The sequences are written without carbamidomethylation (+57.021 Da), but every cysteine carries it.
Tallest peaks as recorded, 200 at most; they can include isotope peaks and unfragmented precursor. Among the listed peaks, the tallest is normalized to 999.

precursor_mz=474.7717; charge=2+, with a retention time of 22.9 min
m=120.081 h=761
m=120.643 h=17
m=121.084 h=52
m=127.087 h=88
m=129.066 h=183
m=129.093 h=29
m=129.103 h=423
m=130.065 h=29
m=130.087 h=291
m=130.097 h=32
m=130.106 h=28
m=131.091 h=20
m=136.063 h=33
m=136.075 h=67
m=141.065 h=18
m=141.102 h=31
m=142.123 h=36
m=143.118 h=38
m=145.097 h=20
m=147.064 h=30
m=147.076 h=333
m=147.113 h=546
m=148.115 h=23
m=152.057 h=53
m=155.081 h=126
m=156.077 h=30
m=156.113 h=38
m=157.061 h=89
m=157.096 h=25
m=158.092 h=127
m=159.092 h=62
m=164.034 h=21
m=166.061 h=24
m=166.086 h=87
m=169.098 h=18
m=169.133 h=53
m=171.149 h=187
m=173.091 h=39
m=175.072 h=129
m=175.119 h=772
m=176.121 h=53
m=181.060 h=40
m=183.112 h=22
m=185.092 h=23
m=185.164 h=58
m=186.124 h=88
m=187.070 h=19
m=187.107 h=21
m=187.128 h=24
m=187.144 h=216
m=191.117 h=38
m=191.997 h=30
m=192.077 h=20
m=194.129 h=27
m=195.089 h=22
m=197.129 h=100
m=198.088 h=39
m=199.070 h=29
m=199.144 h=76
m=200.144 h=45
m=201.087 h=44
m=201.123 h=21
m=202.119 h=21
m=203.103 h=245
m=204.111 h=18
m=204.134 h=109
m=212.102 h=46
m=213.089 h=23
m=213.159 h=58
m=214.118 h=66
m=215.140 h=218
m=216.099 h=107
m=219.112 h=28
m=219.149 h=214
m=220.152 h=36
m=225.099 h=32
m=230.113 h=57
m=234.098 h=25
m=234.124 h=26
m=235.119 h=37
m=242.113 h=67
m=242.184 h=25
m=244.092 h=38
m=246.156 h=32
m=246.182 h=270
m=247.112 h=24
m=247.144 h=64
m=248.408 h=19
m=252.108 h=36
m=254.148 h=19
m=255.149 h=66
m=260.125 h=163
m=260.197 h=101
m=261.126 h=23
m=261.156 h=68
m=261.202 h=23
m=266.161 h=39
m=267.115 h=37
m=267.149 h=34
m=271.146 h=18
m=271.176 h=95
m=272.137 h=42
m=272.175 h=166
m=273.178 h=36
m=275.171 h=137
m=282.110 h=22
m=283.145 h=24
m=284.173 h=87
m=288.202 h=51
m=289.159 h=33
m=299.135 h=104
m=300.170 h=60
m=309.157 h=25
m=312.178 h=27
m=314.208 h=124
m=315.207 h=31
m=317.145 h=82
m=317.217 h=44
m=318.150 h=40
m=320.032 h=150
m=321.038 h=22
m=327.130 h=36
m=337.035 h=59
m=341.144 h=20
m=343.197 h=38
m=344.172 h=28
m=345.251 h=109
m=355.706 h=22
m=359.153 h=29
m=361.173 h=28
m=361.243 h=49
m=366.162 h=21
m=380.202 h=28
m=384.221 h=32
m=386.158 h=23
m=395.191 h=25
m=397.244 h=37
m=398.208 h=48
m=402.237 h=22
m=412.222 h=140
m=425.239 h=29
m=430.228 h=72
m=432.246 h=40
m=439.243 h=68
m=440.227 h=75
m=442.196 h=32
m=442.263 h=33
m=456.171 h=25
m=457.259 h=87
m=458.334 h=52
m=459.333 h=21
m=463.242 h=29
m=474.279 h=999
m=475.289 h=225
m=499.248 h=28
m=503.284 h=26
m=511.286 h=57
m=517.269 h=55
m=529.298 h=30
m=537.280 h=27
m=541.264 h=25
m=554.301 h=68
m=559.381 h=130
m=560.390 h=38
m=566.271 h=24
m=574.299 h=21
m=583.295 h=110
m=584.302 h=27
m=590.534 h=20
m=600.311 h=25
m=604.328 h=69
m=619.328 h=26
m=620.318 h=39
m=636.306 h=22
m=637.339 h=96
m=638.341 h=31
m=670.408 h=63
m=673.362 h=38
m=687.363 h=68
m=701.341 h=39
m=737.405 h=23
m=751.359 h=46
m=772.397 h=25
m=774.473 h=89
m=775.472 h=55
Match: SSSQTLVVK
Assignment confidence: 99%
Mods: none; Chemical formula: C40H73N11O15; Precursor error: +0.1 ppm; Share of listed intensity explained: 23%; Cleavages seen: 6 of 8; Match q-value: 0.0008; Precursor neutral mass: 947.529 Da
Peak labels: y1 = 147.113 | y2 = 246.182 | y3 = 345.251 | y4 = 458.334 | y5 = 559.381 | y7 = 774.473 | b2 = 175.072 | y1-H2O = 129.103 | y1-NH3 = 130.087 | y6-NH3 = 670.408 | b2-H2O = 157.061 | b3-H2O = 244.092 | a2 = 147.076 | int. SQT-H2O = 299.135 | int. TLV = 314.208 | int. SQT = 317.145 | int. QTL = 343.197 | int. SQTL = 430.228 | y1-NH3 iso1 = 131.091 | y1 iso1 = 148.115 | int. SQT iso1 = 318.150 | y4 iso1 = 459.333 | y5 iso1 = 560.390 | y7 iso1 = 775.472

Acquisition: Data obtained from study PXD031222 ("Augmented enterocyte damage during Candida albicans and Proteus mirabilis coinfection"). The study's record names Candida albicans and Proteus mirabilis HI4320. Experimental condition: strain: HI4320; medium: KBM cell culture medium; treatment: none (unconditioned medium); time: 5 h. Proteins were proteolysed with trypsin. The data come from Q Exactive HF.